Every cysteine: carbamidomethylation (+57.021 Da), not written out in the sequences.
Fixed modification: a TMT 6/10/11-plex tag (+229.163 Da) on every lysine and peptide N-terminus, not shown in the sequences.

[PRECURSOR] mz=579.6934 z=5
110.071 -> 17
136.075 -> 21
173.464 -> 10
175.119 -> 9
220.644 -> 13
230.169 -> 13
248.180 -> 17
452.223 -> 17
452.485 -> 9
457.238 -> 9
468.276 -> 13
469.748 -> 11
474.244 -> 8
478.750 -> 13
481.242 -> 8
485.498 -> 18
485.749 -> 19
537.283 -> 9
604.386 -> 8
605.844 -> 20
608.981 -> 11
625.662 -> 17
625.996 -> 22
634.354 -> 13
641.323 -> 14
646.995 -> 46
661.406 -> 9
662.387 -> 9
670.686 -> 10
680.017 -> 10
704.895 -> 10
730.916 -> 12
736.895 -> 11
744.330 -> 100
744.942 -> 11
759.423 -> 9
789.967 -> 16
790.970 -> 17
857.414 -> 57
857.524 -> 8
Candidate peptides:
- THM[Oxidation]EELKEHTNNVLYENYR (confident)
Modifications: oxidation on M3; Formula: C120[13C]8H198N32[15N]2O40S; Mass error: -4.4 ppm; Backbone bonds with an ion: 9 of 18; Taxon: Chaetomium thermophilum; Measured neutral mass: 2893.431 Da
Annotation:
m/z 110.071: Imm-H
m/z 136.075: Imm-Y
m/z 175.119: y1
m/z 230.169: intact tag
m/z 452.223: y3
m/z 468.276: b2
m/z 537.283: b9+++
m/z 608.981: b11+++
m/z 646.995: b12+++
m/z 680.017: b13+++
m/z 736.895: b8++
m/z 744.330: y5
m/z 857.414: y6

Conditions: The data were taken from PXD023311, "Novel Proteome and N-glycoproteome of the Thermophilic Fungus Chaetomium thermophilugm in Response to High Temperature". Material from Thermochaetoides thermophila was analysed. Conditions of this sample: strain: CGMCC 3.17990; material: mycelium; medium: CCM medium; time: 3 days growth; temperature: 30, 50 and 55 °C mixed in one TMT set; fraction: 14. Digest: trypsin. The fragmentation method was HCD, and the measurements were made on Q Exactive Plus.